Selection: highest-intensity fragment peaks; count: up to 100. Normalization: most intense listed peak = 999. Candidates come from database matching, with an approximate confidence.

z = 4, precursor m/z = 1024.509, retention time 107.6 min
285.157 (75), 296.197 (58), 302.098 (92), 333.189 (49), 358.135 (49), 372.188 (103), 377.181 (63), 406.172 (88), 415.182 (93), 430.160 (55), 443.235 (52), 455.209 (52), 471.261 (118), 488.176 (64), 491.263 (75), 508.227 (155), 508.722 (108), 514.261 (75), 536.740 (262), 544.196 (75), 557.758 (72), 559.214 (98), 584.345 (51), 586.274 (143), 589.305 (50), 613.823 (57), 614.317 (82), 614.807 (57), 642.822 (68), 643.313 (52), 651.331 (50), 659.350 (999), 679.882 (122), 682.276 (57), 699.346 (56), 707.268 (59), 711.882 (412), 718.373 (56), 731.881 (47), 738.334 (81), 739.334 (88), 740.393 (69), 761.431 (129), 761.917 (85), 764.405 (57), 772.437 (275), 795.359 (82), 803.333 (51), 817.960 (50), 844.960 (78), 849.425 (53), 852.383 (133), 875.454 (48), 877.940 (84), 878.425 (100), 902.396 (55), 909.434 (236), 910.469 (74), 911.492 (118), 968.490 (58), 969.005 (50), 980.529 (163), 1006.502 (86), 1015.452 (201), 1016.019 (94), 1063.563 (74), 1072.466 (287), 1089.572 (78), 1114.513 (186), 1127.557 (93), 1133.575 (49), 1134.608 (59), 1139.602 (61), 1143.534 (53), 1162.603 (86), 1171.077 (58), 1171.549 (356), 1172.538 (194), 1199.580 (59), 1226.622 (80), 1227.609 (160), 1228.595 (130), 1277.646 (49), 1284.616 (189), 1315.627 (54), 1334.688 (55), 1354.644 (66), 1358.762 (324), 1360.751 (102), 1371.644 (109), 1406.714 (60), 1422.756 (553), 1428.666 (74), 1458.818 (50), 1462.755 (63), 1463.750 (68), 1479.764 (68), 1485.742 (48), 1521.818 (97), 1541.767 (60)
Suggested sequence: H(+57.02)VC(+57.02)NNLNYVISGINVYNQDADIVPVVM(+15.99)AHLPAGTSAR
Conf.: moderate, 65%
Peaks accounted for:
mz,ion
659.350,y7
1422.756,y14
711.882,y14²⁺
1171.549,b9
1358.762,y14-CH4SO
1072.466,b8
772.437,y8
536.740,b8²⁺
1284.616,b10
980.529,y10
586.274,b9²⁺
679.882,y14-CH4SO²⁺
1371.644,b11
372.188,int SGIN
1521.818,y15
1127.557,y11
415.182,int DADI
302.098,int DAD
406.172,int YNQ
877.940,b15²⁺
795.359,b6
1226.622,y12
1089.572,y21²⁺
491.263,y5
285.157,int GIN
1063.563,y11-CH4SO
1428.666,b12
642.822,b10²⁺
1354.644,b11-NH3
1462.755,y28²⁺
377.181,int NYV
1541.767,b13
968.490,y19²⁺
1171.077,y22²⁺
296.197,int VPV
682.276,b5
613.823,y12²⁺
430.160,int QDAD
1143.534,a9
443.235,int PVVM(+15.99)
455.209,b7²⁺
651.331,int PVVM(+15.99)AH
817.960,y16²⁺
333.189,y3
1277.646,y24²⁺
358.135,int NQD
875.454,y17²⁺

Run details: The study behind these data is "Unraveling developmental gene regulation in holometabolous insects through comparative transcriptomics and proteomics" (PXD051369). Taxon: Bombyx mori. Sample conditions: material: whole animal; time: egg, freshly laid (white); stage: egg. Digestion was done with trypsin. The instrument was Orbitrap Exploris 480, and the fragmentation method was HCD.